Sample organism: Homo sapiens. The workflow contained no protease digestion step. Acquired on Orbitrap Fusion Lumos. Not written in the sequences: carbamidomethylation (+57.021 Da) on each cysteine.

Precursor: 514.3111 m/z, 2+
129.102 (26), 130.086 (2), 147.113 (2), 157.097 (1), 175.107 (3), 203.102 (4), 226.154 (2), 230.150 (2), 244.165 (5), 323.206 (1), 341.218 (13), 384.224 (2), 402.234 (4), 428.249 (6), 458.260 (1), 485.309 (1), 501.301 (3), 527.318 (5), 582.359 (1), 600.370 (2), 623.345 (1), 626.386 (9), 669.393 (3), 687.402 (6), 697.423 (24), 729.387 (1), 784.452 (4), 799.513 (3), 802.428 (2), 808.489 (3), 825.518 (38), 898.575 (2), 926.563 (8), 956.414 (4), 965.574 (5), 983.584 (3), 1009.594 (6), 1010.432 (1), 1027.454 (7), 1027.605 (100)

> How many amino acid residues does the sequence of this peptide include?
10 residues in total.

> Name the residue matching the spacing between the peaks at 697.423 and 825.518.
A gap of 128.095 fits lysine (K), residue mass 128.095.

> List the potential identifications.
- TTKAVVSPPK (confidence 0.99)

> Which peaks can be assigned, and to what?
1027.605 -> p | 825.518 -> y8 | 129.102 -> y1-H2O | 697.423 -> y7 | 341.218 -> y3 | 626.386 -> y6 | 926.563 -> y9 | 687.402 -> b7 | 428.249 -> y4 | 244.165 -> y2 | 527.318 -> y5 | 784.452 -> b8 | 402.234 -> b4 | 203.102 -> b2 | 175.107 -> a2 | 669.393 -> b7-H2O | 501.301 -> b5 | 808.489 -> y8-NH3 | 226.154 -> y2-H2O | 130.086 -> y1-NH3 | 147.113 -> y1 | 230.150 -> int. TK | 600.370 -> b6 | 384.224 -> b4-H2O | 323.206 -> y3-H2O | 582.359 -> b6-H2O